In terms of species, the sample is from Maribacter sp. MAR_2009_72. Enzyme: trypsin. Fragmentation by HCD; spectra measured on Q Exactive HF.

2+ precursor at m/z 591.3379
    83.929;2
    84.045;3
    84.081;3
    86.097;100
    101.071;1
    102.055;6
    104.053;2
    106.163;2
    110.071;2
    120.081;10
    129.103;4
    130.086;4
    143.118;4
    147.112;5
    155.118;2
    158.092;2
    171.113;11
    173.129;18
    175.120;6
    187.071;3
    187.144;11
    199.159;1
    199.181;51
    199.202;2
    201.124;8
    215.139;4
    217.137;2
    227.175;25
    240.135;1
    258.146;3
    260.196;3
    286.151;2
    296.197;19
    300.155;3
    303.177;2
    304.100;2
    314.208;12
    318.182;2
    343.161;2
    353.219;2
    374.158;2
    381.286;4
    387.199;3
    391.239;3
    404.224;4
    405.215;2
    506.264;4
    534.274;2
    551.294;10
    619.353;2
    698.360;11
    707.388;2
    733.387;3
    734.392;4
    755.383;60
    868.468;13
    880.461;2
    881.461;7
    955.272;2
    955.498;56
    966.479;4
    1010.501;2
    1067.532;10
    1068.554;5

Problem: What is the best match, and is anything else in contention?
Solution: LLSIGFFTQR
Confidence: 99%
Other possibilities: none

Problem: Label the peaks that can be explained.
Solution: immonium Q-NH3 (84.045) | immonium L/I (86.097) | immonium Q (101.071) | immonium F (120.081) | internal-IG-CO (143.118) | y1-NH3+ (158.092) | internal-IG (171.113) | internal-LS-CO (173.129) | y1+ (175.120) | a2+ (199.181) | internal-LS (201.124) | b2+ (227.175) | internal-SIG-H2O (240.135) | internal-SIG (258.146) | y2-NH3+ (286.151) | b3-H2O+ (296.197) | y2+ (303.177) | b3+ (314.208) | internal-IGF (318.182) | y3-NH3+ (387.199) | y3+ (404.224) | internal-SIGF (405.215) | y4+ (551.294) | y5+ (698.360) | y6+ (755.383) | y7+ (868.468) | y8+ (955.498)

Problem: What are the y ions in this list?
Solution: y1, y2, y3, y4, y5, y6, y7 and y8.

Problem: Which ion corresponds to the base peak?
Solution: m/z 86.097 is identified as immonium L/I, representing the immonium ion of leucine or isoleucine.

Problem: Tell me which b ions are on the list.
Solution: b2 and b3.